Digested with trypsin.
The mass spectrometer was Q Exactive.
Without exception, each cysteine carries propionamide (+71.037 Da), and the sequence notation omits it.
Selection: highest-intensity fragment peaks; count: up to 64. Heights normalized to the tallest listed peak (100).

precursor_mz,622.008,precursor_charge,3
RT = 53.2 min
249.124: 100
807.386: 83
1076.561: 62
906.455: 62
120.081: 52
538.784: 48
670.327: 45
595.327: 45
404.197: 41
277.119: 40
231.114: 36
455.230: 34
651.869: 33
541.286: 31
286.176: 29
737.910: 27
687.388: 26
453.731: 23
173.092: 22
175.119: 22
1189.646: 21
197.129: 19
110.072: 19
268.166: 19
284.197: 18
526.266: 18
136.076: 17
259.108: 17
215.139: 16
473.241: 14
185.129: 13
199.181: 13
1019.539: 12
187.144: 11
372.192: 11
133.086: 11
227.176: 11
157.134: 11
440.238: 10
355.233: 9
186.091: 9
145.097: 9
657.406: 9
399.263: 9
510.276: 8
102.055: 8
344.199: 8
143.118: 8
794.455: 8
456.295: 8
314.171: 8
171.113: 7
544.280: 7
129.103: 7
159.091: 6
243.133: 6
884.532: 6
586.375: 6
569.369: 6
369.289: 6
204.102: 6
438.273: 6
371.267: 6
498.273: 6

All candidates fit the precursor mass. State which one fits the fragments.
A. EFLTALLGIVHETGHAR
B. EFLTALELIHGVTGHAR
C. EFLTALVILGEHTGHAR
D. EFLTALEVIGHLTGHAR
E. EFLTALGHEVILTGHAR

Option A.

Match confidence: 99%
Assignments:
102.06 → a1
110.07 → immonium H
120.08 → immonium F
143.12 → internal LG-CO
145.10 → internal TA-CO
157.13 → internal AL-CO
171.11 → internal LG
173.09 → internal TA
175.12 → y1
185.13 → internal AL
187.14 → internal LT-CO
197.13 → internal LT-H2O
199.18 → internal LL-CO
215.14 → internal LT
227.18 → internal LL
249.12 → a2
259.11 → b2-H2O
268.17 → internal LTA-H2O
277.12 → b2
284.20 → internal LLG
286.18 → internal LTA
355.23 → internal ALLG
372.19 → b3-H2O
399.26 → internal LTAL
404.20 → y7^2
440.24 → y4
453.73 → y8^2
473.24 → b4-H2O
510.28 → y9^2
538.78 → y10^2
541.29 → y5
544.28 → b5-H2O
595.33 → y11^2
651.87 → y12^2
670.33 → y6
687.39 → y13^2
737.91 → y14^2
794.46 → y15^2
807.39 → y7
906.46 → y8
1019.54 → y9
1076.56 → y10
1189.65 → y11